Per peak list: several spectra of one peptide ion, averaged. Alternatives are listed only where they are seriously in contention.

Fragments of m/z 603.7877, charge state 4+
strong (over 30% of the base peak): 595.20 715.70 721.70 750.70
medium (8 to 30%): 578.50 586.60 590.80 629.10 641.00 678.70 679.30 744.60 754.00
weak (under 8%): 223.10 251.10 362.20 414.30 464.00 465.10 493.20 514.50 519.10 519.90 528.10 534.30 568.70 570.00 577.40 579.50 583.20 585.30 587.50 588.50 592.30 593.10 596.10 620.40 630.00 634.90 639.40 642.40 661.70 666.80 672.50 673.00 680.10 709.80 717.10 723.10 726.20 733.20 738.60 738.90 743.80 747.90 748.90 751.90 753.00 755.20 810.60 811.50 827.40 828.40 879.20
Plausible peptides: {"YSELYHDFTTTQVGMHDLVR": 0.99}
Modifications: none; Calculated monoisotopic mass: 2411.1216 Da; Share of listed intensity explained: 53%; Protein: Amino acid transporter heavy chain SLC3A1 (Slc3a1, Q64319); Residues: 340-359; Residues whose order the peaks leave open: H6-D7, T11-V13, G14-M15, H16-R20
Marked peaks:
a2: 223.10
b2: 251.10
y10 2+: 578.50
y15 3+: 586.60
y11 2+ or b10 2+: 629.10
y5: 639.40
y16 3+: 641.00
y17 3+: 678.70
y12 2+: 679.30
y18 3+: 721.70
y19 3+: 750.70
y13 2+: 753.00
y7: 827.40
y7 13C: 828.40

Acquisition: This one is from Rattus norvegicus. These are CID spectra. Low-resolution MS/MS; allow 0.5 m/z on fragment masses.